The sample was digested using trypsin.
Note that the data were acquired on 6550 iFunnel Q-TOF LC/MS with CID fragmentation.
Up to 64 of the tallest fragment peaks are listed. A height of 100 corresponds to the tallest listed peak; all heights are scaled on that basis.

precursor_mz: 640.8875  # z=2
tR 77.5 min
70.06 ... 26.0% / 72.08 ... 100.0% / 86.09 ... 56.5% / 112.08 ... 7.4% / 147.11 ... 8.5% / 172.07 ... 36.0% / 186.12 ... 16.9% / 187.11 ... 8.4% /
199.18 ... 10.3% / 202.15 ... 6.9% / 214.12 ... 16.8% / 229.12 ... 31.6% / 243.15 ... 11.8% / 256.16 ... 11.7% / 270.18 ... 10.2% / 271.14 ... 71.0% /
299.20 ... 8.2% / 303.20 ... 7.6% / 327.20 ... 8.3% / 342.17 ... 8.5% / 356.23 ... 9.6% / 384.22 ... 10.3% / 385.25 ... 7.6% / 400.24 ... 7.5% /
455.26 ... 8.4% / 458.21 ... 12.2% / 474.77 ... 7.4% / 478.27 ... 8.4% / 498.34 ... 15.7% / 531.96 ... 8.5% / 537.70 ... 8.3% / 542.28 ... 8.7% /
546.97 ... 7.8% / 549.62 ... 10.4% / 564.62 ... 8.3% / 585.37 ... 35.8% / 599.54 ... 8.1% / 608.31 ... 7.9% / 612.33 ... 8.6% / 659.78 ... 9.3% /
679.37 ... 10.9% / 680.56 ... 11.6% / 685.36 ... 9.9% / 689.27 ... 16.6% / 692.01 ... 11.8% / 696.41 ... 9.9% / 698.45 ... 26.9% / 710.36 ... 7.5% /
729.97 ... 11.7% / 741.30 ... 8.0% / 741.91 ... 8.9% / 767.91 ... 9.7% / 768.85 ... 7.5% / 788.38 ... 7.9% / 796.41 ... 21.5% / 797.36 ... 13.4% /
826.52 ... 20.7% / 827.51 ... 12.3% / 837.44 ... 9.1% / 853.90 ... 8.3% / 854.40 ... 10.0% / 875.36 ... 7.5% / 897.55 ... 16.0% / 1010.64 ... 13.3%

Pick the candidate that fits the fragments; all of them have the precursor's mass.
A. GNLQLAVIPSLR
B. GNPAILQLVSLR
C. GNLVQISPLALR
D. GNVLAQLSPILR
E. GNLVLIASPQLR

D = GNVLAQLSPILR. Number of matched b and y ions: 3 for A, 1 for B, 4 for C, 11 for D and 3 for E.

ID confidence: confident
Marked peaks:
m/z 498.34: y4
m/z 585.37: y5
m/z 698.45: y6
m/z 826.52: y7
m/z 897.55: y8
m/z 1010.64: y9
m/z 172.07: b2
m/z 271.14: b3
m/z 384.22: b4
m/z 455.26: b5
m/z 696.41: b7
m/z 679.37: b7-NH3
m/z 243.15: a3
m/z 356.23: a4
m/z 327.20: internal NVL
m/z 70.06: immonium P
m/z 72.08: immonium V
m/z 86.09: immonium L/I
m/z 112.08: immonium R-NH3